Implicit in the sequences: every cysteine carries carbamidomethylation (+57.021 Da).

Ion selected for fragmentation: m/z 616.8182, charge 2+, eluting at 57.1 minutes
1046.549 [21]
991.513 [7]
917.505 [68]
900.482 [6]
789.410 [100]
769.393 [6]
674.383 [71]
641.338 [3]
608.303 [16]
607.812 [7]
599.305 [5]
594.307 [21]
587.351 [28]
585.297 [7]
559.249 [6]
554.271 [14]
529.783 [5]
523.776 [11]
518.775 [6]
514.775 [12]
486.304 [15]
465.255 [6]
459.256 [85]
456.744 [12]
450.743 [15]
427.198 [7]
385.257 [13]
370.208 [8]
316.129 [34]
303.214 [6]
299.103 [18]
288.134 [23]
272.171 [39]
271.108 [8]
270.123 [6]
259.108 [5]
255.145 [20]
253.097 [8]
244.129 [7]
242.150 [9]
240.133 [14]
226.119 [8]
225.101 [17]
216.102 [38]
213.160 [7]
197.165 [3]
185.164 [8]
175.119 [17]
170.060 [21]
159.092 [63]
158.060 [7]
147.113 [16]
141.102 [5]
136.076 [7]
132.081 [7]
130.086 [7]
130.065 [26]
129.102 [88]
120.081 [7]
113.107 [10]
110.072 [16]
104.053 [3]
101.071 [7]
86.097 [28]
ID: WEKN[+0.9840]STTLPR
Conf.: very high, 99%
Runners-up: none
Mods: deamidation on N4
Intensity explained: 60%
Bond coverage: 9 of 9
Protein match: Vasodilator-stimulated phosphoprotein (VASP, P50552)
Residues: 310-319
Protein's organism: Homo sapiens
Order taken from the database: none
Peak labels:
* 175.119 = y1
* 272.171 = y2
* 385.257 = y3
* 486.304 = y4
* 587.351 = y5
* 674.383 = y6
* 789.410 = y7
* 917.505 = y8
* 459.256 = y8++
* 1046.549 = y9
* 523.776 = y9++
* 316.129 = b2
* 559.249 = b4
* 255.145 = y2-NH3
* 900.482 = y8-NH3
* 450.743 = y8-NH3++
* 514.775 = y9-H2O++
* 427.198 = b3-NH3
* 288.134 = a2
* 607.812 = precursor-H2O++
* 608.303 = precursor-NH3++
* 244.129 = int KN[+0.9840]
* 86.097 = imm(L/I)
* 159.092 = imm(W)

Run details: The sample originates from Homo sapiens. Recorded for this sample: material: peripheral blood mononuclear cell nuclear extract; treatment: none (nuclear proteome); extract: nuclear extract, FASP digest; method: label-free, SAX fractionation; fraction: SAX pH 11. Fragmentation by HCD.